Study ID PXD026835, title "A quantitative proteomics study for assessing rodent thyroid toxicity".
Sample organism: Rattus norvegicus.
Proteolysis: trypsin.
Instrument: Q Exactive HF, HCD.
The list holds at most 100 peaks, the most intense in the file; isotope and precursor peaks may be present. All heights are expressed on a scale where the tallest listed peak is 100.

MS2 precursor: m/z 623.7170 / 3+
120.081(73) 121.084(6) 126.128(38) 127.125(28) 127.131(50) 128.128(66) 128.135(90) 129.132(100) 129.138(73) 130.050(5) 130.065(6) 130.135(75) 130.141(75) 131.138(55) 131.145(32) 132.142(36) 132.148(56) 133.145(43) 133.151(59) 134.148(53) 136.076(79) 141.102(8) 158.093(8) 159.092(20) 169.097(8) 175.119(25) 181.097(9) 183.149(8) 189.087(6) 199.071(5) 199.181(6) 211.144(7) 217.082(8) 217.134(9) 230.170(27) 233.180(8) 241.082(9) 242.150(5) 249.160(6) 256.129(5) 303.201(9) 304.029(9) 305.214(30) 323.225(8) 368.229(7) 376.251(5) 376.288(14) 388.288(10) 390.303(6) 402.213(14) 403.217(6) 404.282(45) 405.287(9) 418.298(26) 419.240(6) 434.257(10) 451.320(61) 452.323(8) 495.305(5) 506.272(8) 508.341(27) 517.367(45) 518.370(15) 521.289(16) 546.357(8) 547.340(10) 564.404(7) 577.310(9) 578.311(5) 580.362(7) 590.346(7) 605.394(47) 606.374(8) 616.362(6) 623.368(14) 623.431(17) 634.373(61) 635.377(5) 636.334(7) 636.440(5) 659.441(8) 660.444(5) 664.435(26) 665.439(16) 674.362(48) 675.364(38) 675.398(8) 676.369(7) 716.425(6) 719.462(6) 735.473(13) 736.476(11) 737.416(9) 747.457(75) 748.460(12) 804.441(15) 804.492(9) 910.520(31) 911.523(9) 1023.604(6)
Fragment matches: reporter (126.128) | reporter (127.125) | reporter (127.131) | reporter (128.128) | reporter (128.135) | reporter (129.132) | reporter (129.138) | reporter (130.135) | reporter (130.141) | reporter (131.138) | reporter (131.145) | reporter (132.142) | reporter (132.148) | reporter (133.145) | reporter (133.151) | reporter (134.148) | imm Y (136.076) | y3(2+) (303.201) | tag ion (305.214) | b1 (434.257) | y1 (451.320) | y1 iso1 (452.323) | y2 (508.341) | b2 (521.289) | y3 (605.394) | a3 (606.374) | b3-H2O (616.362) | b3 (634.373) | b3 iso1 (635.377) | y4-NH3 (716.425) | a4 (719.462) | b4 (747.457) | b4 iso1 (748.460) | b5 (910.520) | b5 iso1 (911.523) | b6 (1023.604)
Best match: (tmtpro)-ESLIYLLQPGK(tmtpro)
ID confidence: 0.99
Elemental formula: C75[13C]14H147N15[15N]4O23
Calculated mass: 1868.1268 Da
Share of listed intensity explained: 64%
Bond coverage: 9 of 10
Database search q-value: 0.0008
Protein's organism: Rattus norvegicus
Precursor neutral mass: 1868.129 Da
Apparently also in the isolation window: (tmtpro)-VLFASEEIPASPFR (3+), giving y1 (175.119) | y3 (419.240) | y4 (506.272) | b2 (517.367) | y5 (577.310) | b3 (664.435) | y6 (674.362) | b4 (735.473)